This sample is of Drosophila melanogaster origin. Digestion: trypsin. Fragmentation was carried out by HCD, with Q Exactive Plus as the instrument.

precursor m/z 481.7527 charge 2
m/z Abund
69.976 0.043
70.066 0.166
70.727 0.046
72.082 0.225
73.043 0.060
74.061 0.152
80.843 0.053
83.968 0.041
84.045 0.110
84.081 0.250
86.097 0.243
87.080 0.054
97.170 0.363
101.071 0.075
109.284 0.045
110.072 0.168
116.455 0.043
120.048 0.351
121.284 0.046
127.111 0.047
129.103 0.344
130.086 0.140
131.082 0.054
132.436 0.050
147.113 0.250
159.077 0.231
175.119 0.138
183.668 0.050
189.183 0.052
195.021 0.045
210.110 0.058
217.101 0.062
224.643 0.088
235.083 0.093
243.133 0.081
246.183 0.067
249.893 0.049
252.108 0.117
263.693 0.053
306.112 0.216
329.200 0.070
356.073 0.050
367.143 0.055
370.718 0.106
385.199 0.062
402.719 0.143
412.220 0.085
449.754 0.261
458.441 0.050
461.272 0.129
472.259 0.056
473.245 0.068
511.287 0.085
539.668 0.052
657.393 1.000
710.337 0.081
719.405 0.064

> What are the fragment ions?
147.113 → y(1)
246.183 → y(2)
461.272 → y(4)
657.393 → y(6)
329.200 → y(6)^2
402.719 → y(7)^2
159.077 → b(2)
306.112 → b(3)
129.103 → y(1)-18
130.086 → y(1)-17
370.718 → y(7)-64^2
74.061 → a(1)
131.082 → a(2)
449.754 → precursor-64^2
473.245 → precursor-17^2
412.220 → int(PVSQ)
511.287 → int(PVSQV)
70.066 → Imm-P
72.082 → Imm-V
84.045 → Imm-Q-17
84.081 → Imm-K-17
101.071 → Imm-Q

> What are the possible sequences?
TGM(+15.99)PVSQVK
Conf.: 99%
Not ruled out: none close

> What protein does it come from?
Integrator complex subunit 5 (omd, Q9VFS6), residues 75 to 83.

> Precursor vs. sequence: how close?
With a calculated m/z of 481.7524, the error comes to +0.6 ppm.